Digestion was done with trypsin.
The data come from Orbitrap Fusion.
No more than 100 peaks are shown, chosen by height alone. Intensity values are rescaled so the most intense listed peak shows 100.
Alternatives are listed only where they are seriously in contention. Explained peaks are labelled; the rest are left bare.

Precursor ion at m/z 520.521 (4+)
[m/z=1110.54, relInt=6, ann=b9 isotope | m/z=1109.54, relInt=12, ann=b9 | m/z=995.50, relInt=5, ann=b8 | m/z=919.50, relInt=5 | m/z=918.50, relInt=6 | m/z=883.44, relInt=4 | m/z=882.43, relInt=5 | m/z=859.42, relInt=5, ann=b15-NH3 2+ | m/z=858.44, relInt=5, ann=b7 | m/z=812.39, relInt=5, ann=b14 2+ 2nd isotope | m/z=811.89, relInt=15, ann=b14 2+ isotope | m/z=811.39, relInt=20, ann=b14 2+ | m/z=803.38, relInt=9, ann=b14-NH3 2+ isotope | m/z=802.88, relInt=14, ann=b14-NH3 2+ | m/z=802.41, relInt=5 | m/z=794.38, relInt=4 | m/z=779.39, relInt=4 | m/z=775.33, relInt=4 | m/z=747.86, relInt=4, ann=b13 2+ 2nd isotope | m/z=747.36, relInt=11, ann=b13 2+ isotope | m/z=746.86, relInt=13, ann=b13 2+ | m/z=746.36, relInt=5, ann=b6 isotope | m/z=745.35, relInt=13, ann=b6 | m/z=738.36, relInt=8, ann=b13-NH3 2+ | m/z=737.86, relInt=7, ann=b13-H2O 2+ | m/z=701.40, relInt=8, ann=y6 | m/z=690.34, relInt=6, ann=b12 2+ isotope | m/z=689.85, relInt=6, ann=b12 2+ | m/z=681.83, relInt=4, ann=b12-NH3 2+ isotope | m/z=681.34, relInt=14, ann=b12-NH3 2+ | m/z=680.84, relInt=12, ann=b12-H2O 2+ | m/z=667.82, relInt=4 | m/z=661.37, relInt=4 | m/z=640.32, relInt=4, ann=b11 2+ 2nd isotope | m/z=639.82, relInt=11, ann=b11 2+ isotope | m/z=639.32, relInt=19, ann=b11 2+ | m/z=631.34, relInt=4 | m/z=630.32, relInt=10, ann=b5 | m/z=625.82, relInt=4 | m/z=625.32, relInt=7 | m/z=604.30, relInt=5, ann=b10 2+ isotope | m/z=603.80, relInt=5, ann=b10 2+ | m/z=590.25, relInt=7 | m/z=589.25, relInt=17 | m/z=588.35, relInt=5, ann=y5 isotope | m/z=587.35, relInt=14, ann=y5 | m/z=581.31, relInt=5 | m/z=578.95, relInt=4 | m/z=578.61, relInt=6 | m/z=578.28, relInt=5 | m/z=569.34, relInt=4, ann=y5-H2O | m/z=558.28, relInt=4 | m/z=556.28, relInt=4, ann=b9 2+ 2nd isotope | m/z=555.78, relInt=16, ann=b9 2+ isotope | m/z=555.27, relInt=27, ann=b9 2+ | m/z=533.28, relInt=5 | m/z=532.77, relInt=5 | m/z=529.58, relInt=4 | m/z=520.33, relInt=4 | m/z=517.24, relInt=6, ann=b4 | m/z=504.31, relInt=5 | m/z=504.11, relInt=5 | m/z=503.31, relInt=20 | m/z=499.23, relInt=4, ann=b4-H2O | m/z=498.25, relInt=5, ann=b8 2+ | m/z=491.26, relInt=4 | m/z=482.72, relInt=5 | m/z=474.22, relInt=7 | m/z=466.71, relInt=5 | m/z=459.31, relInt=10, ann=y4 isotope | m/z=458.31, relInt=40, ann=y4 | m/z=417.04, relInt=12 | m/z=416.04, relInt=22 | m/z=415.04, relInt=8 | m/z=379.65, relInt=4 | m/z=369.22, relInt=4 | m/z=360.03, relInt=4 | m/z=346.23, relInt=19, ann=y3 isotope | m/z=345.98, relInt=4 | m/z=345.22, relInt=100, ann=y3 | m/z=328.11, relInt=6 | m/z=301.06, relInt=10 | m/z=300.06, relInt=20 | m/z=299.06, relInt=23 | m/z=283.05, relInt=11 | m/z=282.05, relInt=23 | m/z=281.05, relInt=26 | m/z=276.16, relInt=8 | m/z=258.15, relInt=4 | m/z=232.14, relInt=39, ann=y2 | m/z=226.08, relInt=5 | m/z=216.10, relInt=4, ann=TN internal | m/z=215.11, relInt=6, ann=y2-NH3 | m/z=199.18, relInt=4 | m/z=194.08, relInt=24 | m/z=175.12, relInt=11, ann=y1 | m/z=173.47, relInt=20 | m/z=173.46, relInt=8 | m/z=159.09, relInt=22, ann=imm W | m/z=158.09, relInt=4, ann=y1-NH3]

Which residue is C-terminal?
It is arginine (R).

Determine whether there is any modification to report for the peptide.
Negative.

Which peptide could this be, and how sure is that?
SDKWIDIHNPATNELIGR - secure

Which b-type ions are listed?
b4, b5, b6, b7, b8, b9, b10, b11, b12, b13 and b14.